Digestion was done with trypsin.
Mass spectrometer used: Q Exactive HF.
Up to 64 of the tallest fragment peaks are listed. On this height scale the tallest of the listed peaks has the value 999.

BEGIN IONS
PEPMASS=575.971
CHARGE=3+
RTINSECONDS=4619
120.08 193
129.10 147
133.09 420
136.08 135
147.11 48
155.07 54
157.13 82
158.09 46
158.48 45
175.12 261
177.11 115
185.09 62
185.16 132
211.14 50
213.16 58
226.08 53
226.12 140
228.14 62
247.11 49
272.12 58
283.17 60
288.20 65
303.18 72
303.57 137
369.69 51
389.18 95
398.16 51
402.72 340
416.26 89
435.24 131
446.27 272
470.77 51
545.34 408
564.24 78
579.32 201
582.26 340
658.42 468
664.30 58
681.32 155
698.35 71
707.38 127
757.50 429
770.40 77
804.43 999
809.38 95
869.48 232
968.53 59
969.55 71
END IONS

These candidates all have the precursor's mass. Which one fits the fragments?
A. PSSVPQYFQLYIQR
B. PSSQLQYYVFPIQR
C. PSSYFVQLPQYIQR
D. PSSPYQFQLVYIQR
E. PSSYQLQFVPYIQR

C

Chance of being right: 99%
Identified fragments:
mz,ion
120.08,Imm-F
136.08,Imm-Y
158.09,y(1)-NH3
175.12,y(1)
185.09,b(2)
211.14,internal-LP
226.12,internal-PQ
228.14,internal-VQ
272.12,b(3)
303.18,y(2)
389.18,internal-PQY
402.72,y(6)(2+)
416.26,y(3)
564.24,b(5)-H2O
579.32,y(4)
582.26,b(5)
681.32,b(6)
707.38,y(5)
804.43,y(6)
809.38,b(7)